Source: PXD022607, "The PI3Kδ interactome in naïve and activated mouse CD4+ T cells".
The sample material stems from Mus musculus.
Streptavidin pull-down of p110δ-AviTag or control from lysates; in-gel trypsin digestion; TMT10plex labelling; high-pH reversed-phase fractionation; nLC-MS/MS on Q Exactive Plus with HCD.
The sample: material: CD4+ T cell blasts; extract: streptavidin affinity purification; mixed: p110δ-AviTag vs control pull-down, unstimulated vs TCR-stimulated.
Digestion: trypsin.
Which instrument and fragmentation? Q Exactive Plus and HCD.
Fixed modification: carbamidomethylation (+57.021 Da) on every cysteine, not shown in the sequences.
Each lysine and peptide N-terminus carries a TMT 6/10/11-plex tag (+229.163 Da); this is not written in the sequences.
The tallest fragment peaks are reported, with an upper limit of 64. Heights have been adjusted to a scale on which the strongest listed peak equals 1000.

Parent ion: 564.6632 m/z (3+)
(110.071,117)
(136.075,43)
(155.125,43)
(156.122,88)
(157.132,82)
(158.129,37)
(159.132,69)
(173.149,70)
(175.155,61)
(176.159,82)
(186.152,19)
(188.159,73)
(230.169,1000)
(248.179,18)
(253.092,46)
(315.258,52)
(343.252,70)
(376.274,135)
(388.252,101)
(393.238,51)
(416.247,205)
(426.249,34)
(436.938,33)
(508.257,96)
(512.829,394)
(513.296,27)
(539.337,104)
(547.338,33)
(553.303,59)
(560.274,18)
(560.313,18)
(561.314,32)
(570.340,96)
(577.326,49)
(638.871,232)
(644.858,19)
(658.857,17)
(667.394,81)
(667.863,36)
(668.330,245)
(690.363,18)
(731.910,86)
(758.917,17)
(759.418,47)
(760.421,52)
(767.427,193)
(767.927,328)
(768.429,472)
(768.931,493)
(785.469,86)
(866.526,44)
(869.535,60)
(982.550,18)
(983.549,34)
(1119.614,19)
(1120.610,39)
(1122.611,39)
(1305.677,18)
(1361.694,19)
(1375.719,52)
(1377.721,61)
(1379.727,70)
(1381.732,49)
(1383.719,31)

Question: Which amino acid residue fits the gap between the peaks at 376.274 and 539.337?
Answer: A difference of 163.063 is observed; it matches tyrosine (Y), residue mass 163.063.

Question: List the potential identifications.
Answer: WHDKQYK
Confidence: 99%

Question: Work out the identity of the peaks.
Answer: y(1) 376.274, y(2) 539.337, y(3) 667.394, y(4)++ 512.829, y(5)++ 570.340, y(6)++ 638.871, y(6)+++ 426.249, b(1) 416.247, b(2) 553.303, b(3) 668.330, b(4)++ 513.296, b(5)++ 577.326, b(6)++ 658.857, a(1) 388.252, imm(H) 110.071, imm(Y) 136.075, whole tag 230.169